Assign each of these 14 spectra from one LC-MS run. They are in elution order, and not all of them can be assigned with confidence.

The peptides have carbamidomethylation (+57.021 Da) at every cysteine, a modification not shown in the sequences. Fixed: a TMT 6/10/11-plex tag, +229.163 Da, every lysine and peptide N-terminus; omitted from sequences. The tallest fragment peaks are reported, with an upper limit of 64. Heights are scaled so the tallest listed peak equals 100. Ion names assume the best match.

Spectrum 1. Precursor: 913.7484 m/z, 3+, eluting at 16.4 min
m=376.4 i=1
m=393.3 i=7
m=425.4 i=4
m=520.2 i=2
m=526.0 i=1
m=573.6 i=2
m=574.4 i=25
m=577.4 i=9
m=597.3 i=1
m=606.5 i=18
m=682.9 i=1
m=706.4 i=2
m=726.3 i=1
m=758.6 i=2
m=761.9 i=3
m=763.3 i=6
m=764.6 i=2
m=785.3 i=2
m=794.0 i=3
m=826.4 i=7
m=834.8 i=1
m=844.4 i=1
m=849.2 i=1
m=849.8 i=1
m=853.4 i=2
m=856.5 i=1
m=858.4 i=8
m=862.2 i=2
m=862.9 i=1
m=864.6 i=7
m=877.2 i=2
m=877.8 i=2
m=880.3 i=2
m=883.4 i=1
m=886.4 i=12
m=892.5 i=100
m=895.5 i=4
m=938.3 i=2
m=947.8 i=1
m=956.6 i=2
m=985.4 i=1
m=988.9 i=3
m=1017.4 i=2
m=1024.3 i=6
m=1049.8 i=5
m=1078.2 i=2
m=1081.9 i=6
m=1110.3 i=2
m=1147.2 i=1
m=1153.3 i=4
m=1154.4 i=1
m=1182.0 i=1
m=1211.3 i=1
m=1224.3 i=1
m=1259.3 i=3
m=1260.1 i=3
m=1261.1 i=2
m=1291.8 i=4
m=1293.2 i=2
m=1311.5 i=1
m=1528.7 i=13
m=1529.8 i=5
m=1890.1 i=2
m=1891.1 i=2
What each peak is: y3 = 520.2; y6 = 763.3; y7 = 864.6; y8 = 1024.3; y9 = 1153.3; y13 = 1528.7; b3(2+) = 425.4; b6(2+) = 606.5; b10(2+) = 794.0; b11(2+) = 858.4; b12(2+) = 938.3; b13(2+) = 988.9; b14(2+) = 1017.4; b15(2+) = 1081.9; y4 or y9(2+) = 577.4; y9+i = 1154.4; y13+i = 1529.8
Proposed peptide: M[Oxidation]KDCSN[Deamidated]GCSAECTGEGGSK (98%)

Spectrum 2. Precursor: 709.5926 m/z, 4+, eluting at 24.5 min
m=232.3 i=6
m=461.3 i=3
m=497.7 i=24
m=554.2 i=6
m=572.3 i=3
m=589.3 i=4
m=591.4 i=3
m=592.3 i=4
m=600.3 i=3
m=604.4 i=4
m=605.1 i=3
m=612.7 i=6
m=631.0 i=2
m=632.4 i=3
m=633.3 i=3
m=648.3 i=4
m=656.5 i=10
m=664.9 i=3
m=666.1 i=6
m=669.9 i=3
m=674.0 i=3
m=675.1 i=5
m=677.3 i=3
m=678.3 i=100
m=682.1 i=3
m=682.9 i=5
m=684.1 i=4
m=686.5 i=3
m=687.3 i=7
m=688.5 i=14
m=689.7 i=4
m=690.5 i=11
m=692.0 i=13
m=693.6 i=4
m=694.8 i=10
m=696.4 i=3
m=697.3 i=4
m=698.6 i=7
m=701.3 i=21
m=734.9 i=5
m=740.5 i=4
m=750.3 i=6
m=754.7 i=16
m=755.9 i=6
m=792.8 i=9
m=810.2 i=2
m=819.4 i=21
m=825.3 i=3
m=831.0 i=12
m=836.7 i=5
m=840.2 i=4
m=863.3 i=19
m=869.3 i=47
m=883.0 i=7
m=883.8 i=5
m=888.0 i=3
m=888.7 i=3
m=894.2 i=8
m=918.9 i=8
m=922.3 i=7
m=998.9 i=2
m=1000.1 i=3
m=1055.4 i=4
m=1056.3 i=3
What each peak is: y2 = 232.3; y4 = 461.3; y5 = 589.3; y10(2+) = 600.3; y11(2+) = 664.9; b4(2+) = 497.7; b9(2+) = 754.7; b10(2+) = 819.4; b11(2+) = 883.0; b16(3+) = 792.8
Proposed peptide: KQYDLTGNEEQACNHQNN[Deamidated]GR (90%); else KQYDLTGNEEQACNHQN[Deamidated]NGR (10%)

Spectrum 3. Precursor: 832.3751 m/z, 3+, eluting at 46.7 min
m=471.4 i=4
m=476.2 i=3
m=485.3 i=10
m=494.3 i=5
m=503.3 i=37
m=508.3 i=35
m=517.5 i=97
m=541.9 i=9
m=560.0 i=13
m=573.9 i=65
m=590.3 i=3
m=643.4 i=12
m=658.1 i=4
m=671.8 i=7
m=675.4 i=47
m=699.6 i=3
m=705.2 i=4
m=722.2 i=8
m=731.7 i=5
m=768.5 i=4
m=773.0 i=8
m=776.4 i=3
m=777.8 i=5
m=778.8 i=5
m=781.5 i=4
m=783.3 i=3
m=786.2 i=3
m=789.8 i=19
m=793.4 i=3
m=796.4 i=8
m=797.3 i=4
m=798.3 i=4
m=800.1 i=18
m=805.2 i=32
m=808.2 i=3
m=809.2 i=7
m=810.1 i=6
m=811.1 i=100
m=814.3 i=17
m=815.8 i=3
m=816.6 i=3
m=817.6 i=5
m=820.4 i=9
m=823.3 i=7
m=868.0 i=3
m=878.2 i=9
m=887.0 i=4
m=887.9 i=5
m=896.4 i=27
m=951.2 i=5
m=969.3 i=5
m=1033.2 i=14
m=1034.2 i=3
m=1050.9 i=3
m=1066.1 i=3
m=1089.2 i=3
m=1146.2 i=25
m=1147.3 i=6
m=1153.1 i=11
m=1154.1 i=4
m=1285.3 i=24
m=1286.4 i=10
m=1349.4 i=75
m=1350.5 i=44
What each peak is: none
Proposed peptide: no reliable match

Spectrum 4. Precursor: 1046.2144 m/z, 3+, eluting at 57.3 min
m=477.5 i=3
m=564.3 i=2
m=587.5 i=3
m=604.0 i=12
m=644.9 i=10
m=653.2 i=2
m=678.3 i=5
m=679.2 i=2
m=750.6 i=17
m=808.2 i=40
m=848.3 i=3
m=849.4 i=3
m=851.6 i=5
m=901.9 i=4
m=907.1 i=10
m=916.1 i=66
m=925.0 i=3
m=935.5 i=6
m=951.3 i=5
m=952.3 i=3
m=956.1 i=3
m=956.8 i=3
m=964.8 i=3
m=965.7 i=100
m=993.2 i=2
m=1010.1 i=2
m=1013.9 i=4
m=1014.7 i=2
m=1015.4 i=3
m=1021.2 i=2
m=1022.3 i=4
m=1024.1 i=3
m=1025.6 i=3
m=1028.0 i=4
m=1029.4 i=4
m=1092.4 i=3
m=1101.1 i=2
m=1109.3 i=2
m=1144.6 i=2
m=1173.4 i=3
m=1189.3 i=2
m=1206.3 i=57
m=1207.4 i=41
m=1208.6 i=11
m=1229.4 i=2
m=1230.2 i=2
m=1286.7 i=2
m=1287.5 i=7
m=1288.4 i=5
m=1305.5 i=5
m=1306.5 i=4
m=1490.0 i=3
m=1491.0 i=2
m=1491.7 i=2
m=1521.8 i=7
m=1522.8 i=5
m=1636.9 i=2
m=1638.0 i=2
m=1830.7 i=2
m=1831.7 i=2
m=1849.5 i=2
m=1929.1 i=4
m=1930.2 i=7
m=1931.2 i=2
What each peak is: y3 = 564.3; y4 = 678.3; y6 = 848.3; y7 = 935.5; y8 = 1022.3; y10 = 1206.3; y10(2+) = 604.0; y11 = 1305.5; y13 = 1521.8; y14 = 1636.9; y16(2+) = 925.0; b7(2+) = 587.5; b8(2+) = 644.9; b10(2+) = 750.6; b11(2+) = 808.2; b12(2+) = 851.6; b13(2+) = 916.1; b14(2+) = 965.7; b15(2+) = 1013.9; b13-H2O(2+) = 907.1; y4+i = 679.2; y10+i = 1207.4; y11+i = 1306.5; y13+i = 1522.8; y14+i = 1638.0
Proposed peptide: GKLSAEENPDDSEVPSSSGINSTK with an M+1 precursor (99%)

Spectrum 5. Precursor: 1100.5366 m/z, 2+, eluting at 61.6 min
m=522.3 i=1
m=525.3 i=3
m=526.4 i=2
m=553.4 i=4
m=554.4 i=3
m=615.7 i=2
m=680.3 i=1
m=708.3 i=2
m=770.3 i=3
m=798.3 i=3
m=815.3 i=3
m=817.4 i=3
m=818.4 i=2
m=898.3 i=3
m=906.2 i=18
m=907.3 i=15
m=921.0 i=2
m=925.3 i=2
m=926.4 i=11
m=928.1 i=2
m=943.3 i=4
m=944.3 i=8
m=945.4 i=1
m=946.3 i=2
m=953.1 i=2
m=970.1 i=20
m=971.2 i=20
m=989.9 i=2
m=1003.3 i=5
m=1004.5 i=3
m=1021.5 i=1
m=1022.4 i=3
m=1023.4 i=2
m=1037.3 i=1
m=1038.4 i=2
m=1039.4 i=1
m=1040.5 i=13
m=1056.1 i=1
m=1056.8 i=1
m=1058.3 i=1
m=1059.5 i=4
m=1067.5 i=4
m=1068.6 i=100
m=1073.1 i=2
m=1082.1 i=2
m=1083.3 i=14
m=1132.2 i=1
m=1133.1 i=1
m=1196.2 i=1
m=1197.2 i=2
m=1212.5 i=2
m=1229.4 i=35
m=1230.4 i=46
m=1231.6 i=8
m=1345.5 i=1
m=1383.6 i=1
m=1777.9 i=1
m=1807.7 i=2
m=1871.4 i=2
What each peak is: y5 = 817.4; y7 = 1003.3; y9 = 1229.4; y9(2+) = 615.7; b5 = 970.1; b6 = 1067.5; y5+i = 818.4; y7+i = 1004.5
Proposed peptide: EYWM[Oxidation]DPEGEMKPGR with an M+1 precursor (98%)

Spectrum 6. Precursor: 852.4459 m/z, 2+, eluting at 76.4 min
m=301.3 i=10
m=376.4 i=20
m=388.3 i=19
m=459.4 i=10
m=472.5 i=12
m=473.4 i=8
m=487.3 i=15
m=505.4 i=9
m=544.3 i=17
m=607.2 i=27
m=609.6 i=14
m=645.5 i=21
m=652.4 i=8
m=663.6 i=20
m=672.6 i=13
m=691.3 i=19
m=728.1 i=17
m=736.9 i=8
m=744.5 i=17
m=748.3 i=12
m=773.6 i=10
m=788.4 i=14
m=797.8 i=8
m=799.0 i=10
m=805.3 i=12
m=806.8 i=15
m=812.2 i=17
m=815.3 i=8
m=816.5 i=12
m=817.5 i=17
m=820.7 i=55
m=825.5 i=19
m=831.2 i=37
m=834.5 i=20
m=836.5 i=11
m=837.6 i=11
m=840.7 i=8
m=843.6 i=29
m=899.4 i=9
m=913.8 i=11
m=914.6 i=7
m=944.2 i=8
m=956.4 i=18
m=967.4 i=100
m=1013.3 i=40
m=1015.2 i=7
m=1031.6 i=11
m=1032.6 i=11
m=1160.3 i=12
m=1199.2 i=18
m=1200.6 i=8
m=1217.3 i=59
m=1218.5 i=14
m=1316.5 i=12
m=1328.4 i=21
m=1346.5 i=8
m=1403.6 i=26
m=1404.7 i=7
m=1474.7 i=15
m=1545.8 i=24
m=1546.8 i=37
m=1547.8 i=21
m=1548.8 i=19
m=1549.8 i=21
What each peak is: y1 = 376.4; y2 = 505.4; y3 = 652.4; y4 = 812.2; y5 = 899.4; y6 = 956.4; y7 = 1013.3; y8 = 1160.3; y9 = 1217.3; y10 = 1316.5; y11 = 1403.6; b1 = 301.3; b2 = 388.3; b3 = 487.3; b4 = 544.3; b5 = 691.3; b6 = 748.3; b7 = 805.3; b11 = 1328.4; y9-NH3 = 1200.6; a3 = 459.4; precursor-H2O(2+) = 843.6; y9+i = 1218.5; y11+i = 1404.7
Proposed peptide: ASVGFGGSCFQ[Deamidated]K (99%)

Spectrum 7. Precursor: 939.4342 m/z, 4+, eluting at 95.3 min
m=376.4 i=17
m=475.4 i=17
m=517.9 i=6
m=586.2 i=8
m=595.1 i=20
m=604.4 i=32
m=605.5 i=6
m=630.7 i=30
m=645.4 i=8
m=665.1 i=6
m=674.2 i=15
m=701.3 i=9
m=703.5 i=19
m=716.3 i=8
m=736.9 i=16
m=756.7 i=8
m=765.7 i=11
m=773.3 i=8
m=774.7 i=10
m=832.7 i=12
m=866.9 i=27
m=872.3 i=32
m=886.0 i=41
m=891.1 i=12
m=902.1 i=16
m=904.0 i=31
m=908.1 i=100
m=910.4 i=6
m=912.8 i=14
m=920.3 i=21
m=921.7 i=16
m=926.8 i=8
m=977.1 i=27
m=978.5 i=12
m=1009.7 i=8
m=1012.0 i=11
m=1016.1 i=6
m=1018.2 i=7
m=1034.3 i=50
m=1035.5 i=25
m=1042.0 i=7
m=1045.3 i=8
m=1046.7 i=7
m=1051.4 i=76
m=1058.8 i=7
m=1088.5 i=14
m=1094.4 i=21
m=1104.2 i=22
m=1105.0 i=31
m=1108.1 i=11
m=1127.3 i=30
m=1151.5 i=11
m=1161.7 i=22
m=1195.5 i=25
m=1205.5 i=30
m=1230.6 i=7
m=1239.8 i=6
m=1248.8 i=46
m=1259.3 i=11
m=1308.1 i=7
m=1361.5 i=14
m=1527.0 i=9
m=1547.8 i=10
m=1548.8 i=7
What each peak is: y1 = 376.4; y2 = 475.4; y3 = 604.4; y4 = 703.5; y14(2+) = 866.9; y18(3+) = 736.9; y19(2+) = 1161.7; y21(2+) = 1248.8; y24(3+) = 908.1; b3 = 645.4; b4 = 716.3; b5 = 773.3; b8 = 1034.3; b10(2+) = 595.1; b14 = 1547.8; b18(2+) = 1012.0; b28(2+) = 1527.0; y21-H2O(2+) = 1239.8; b19-H2O(2+) = 1046.7; y5 or y21(3+) = 832.7; b16-H2O(2+) or y24-H2O(3+) = 902.1; b21(2+) or y20(2+) = 1205.5; y24(2+) or b25(2+) = 1361.5; y3+i = 605.5; b14+i = 1548.8
Proposed peptide: NWDAGFGGPGASSNP[Oxidation]CSDSYHGPSANSEVEVK (40%); else NWDAGFGGP[Oxidation]GASSNPCSDSYHGPSANSEVEVK (30%); else another sequence or form (30%)

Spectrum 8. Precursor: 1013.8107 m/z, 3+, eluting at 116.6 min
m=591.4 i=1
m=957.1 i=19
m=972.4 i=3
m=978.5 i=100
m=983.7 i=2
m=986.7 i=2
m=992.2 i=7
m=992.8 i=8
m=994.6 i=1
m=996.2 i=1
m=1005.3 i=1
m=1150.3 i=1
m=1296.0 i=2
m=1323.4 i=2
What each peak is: y7-NH3 = 957.1
Proposed peptide: ICCIGAGYVGGPTCSVIAHM[Oxidation]CP[Oxidation]EIR (10%); else ICCIGAGYVGGP[Oxidation]TCSVIAHM[Oxidation]CPEIR (10%); else ICCIGAGYVGGPTCSVIAH[Oxidation]M[Oxidation]CPEIR (5%); else NCCIGCRTVLSHQGAVCEFCQPR with an M+1 precursor (5%); else another sequence or form (70%)

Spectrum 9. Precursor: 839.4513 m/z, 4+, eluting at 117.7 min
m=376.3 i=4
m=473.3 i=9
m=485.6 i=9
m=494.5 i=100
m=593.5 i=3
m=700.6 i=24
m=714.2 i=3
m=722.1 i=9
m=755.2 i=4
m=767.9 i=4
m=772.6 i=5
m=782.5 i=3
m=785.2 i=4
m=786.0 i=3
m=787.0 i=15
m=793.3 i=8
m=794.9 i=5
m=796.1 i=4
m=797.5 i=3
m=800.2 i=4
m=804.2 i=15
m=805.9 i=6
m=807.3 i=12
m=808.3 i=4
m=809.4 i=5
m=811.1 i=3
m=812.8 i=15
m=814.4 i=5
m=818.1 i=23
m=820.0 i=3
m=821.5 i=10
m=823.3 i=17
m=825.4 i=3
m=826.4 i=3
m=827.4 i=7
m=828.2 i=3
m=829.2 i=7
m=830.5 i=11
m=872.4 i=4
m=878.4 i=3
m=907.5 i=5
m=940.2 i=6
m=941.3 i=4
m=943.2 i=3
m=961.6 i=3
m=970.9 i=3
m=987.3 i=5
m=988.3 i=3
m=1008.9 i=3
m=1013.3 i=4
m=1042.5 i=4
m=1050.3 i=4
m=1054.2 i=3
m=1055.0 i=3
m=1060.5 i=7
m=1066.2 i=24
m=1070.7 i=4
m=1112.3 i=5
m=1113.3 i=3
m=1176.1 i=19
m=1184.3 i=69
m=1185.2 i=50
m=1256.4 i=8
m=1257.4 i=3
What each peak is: y1 = 376.3; y2 = 473.3; y6 = 987.3; y6(2+) = 494.5; y9(2+) = 787.0; y11(2+) = 907.5; y14(3+) = 700.6; b4 = 722.1; b5 = 793.3; b6 = 940.2; b9 = 1256.4; b11(2+) = 714.2; b17(2+) = 1184.3; b17-NH3(2+) or b17-H2O(2+) = 1176.1; b6+i = 941.3; y6+i = 988.3; b9+i = 1257.4
Proposed peptide: SYLEAFNSN[Deamidated]GNNLQLKDPTCRPK (55%); else SYLEAFNSNGNNLQLKDPTCRPK with an M+1 precursor (35%); else SYLEAFN[Deamidated]SNGNNLQLKDPTCRPK (5%)

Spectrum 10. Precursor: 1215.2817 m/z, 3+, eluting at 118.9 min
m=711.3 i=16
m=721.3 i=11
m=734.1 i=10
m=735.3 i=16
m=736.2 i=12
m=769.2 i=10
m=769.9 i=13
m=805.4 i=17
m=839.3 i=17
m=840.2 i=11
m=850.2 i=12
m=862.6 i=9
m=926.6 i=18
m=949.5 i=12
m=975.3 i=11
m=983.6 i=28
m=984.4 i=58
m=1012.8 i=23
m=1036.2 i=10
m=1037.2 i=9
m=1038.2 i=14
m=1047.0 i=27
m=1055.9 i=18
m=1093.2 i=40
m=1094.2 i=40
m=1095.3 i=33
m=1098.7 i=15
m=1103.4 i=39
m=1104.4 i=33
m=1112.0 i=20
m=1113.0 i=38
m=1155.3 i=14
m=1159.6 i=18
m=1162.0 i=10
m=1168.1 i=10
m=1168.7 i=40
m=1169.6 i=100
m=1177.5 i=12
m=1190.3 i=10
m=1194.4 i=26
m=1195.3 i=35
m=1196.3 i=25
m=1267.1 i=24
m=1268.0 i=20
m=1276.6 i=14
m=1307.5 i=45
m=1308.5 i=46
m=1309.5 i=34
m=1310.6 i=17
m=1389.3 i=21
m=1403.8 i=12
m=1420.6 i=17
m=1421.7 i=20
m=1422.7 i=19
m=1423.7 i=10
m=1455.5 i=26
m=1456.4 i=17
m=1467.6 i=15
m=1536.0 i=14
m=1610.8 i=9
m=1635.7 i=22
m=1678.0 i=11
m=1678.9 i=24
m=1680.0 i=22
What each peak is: y4 = 735.3; y5 = 850.2; y6 = 949.5; y7 = 1036.2; y8 = 1093.2; y9 = 1194.4; y10 = 1307.5; y11 = 1420.6; y30(2+) = 1678.9; b5 = 711.3; b6 = 839.3; b13(2+) = 769.2; b17(2+) = 983.6; b20(2+) = 1112.0; b21(2+) = 1168.7; y9-NH3 = 1177.5; b8-H2O = 975.3; b21-H2O(2+) = 1159.6; b6+i = 840.2
Proposed peptide: GTEGHQGPLTCVAANQDGSLILTGSVDCQAK with an M+1 precursor (50%); else GTEGHQ[Deamidated]GPLTCVAANQDGSLILTGSVDCQAK (25%); else GTEGHQGPLTCVAAN[Deamidated]QDGSLILTGSVDCQAK (10%); else another sequence or form (15%)

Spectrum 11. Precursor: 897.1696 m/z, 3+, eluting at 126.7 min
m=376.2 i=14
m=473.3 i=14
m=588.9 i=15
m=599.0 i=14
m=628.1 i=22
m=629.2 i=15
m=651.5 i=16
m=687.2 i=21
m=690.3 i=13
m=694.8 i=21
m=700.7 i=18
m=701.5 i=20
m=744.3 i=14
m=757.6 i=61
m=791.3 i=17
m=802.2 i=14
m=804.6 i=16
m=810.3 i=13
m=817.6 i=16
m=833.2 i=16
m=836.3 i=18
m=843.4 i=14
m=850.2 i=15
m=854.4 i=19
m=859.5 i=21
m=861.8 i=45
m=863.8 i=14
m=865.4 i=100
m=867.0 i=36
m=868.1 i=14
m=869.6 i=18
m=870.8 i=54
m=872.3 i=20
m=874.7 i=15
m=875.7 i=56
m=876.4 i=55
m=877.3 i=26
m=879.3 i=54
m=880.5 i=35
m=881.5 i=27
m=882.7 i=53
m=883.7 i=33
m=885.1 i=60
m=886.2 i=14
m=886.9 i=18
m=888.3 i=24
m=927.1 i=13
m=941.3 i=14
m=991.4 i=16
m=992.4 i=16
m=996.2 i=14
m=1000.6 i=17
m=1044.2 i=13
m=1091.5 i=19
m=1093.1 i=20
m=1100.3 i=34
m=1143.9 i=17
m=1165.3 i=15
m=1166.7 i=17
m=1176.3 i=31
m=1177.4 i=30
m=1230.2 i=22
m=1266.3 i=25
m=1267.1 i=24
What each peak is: y1 = 376.2; y4 = 836.3; y8(2+) = 588.9; y10(2+) = 694.8; y20(2+) = 1166.7; b7(2+) = 473.3; b11(2+) = 651.5; b13(2+) = 757.6; b10-H2O(2+) = 599.0; y6 or b18(2+) = 992.4
Proposed peptide: QLSSSGRPTASVIPSGVEW[Dioxidation]IK (35%); else another sequence or form (65%)

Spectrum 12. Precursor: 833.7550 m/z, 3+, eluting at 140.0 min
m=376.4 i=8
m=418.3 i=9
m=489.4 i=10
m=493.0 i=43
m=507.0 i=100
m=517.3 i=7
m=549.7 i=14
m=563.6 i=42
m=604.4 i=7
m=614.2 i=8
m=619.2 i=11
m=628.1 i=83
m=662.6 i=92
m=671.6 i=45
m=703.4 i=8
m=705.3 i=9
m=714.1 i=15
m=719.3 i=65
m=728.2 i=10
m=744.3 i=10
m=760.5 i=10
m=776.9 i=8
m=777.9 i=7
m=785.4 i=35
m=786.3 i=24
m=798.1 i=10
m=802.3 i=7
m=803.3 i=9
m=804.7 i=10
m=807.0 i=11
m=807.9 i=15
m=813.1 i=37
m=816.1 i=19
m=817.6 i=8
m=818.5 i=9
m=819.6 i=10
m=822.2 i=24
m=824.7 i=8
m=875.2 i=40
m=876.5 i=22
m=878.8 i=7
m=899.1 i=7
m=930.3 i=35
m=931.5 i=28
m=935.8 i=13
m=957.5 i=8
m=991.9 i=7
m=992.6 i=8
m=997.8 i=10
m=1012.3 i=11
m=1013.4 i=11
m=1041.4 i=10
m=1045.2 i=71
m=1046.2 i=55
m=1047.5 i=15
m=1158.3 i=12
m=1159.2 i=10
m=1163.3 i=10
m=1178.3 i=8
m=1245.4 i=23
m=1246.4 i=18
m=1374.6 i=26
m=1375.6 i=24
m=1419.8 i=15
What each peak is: y4 = 517.3; y8 = 930.3; y9 = 1045.2; y10 = 1158.3; y11 = 1245.4; y12 = 1374.6; y14(2+) = 813.1; y16(2+) = 899.1; b3 = 604.4; b6 = 875.2; b7 = 1012.3; b7(2+) = 507.0; b8(2+) = 563.6; b9(2+) = 628.1; b10(2+) = 671.6; b11(2+) = 728.2; b12(2+) = 785.4; b14(2+) = 878.8; b15(2+) = 935.8; b16(2+) = 991.9; b17(2+) = 1041.4; b19(2+) = 1163.3; y11-H2O(2+) = 614.2; y6 or y13(2+) = 744.3; y9+i = 1046.2; y10+i = 1159.2; y11+i = 1246.4; y12+i = 1375.6
Proposed peptide: TICVGDHIESIN[Deamidated]GENIVGWR (95%)

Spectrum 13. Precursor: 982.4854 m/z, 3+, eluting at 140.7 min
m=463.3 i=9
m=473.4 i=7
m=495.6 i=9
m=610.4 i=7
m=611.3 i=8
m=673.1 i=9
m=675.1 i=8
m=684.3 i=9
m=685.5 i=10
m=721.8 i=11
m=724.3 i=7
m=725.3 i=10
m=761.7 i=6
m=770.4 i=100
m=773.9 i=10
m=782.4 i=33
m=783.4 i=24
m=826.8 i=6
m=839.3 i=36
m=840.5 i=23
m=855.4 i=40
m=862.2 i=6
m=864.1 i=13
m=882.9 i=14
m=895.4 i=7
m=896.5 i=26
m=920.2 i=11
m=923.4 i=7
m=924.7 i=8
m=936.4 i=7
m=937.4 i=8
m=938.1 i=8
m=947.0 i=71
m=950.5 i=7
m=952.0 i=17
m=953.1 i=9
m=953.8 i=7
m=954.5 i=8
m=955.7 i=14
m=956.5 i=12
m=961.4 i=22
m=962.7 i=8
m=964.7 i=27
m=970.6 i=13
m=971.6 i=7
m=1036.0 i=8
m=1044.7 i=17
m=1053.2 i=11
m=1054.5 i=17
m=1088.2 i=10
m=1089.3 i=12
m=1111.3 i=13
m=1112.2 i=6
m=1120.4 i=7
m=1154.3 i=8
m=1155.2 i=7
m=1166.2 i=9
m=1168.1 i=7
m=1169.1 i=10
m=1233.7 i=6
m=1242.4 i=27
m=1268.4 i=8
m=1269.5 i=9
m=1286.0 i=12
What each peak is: y2 = 463.3; y3 = 610.4; y4 = 724.3; y5 = 839.3; y9 = 1269.5; y18(2+) = 1168.1; b3 = 611.3; b6(2+) = 495.6; b10(2+) = 725.3; b11(2+) = 782.4; b13(2+) = 896.5; b14(2+) = 947.0; b16(2+) = 1054.5; b19(2+) = 1242.4
Proposed peptide: EHDSYQVCVTDLN[Deamidated]TTLDNFSK (35%); else EHDSYQ[Deamidated]VCVTDLNTTLDNFSK (20%); else EHDSYQVCVTDLNTTLDNFSK with an M+1 precursor (15%); else EHDSYQVCVTDLNTTLDN[Deamidated]FSK (10%); else another sequence or form (20%)

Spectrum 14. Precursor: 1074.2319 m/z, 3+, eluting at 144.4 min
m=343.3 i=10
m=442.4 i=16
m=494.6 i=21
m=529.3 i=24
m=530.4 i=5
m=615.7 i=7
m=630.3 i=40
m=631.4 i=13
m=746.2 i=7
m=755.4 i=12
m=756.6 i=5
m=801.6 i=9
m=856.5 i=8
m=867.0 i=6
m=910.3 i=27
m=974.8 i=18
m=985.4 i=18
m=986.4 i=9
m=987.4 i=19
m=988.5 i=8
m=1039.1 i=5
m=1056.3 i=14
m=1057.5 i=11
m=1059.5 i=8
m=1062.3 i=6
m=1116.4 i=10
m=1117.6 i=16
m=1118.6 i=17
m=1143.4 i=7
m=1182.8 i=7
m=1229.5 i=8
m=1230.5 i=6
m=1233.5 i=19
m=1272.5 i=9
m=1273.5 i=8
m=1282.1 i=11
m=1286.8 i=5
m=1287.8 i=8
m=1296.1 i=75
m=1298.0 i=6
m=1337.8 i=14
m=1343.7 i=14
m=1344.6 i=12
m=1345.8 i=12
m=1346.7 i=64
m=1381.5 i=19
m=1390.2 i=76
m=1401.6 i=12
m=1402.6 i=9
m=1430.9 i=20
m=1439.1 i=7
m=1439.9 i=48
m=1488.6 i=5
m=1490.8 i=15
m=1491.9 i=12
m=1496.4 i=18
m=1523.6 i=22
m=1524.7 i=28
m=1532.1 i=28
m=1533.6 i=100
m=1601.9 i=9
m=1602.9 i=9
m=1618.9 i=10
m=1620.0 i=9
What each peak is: y6 = 630.3; y7 = 987.4; y8 = 1116.4; y9 = 1229.5; y9(2+) = 615.7; y13(2+) = 867.0; y14(2+) = 910.3; y15(2+) = 974.8; y18(2+) = 1118.6; y19(2+) = 1182.8; y20(2+) = 1233.5; y21(2+) = 1298.0; y22(2+) = 1346.7; y23(2+) = 1390.2; y24(2+) = 1439.9; b1 = 343.3; b2 = 442.4; b3 = 529.3; b5 = 755.4; b6 = 856.5; b7 = 985.4; b8 = 1056.3; b9 = 1143.4; b10 = 1272.5; b11 = 1401.6; b12 = 1488.6; b13 = 1601.9; b18(2+) = 1117.6; b19(2+) = 1296.1; b24(2+) = 1523.6; y22-H2O(2+) = 1337.8; b13(2+) or y12-H2O(2+) = 801.6; b22(2+) or y24-H2O(2+) = 1430.9; b3+i = 530.4; y6+i = 631.4; b5+i = 756.6; b7+i = 986.4; y7+i = 988.5; y9+i = 1230.5; b10+i = 1273.5; b11+i = 1402.6; b13+i = 1602.9
Proposed peptide: LVSPETEASEESLQFN[Deamidated]LEKPATGER (50%); else LVSPETEASEESLQ[Deamidated]FNLEKPATGER (35%); else another sequence or form (15%)

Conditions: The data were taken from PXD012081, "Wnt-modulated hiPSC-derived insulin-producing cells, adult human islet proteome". The sample material stems from Homo sapiens. Sample details: run type: fraction series; material: hiPSC-derived pancreatic endocrine cells and adult pancreatic islets (mixed in TMT pool); extract: basic pH reversed-phase peptide fraction. enzyme=trypsin. Data were collected with CID fragmentation on Orbitrap Fusion. The fragment scans are low resolution (about ±0.5 m/z).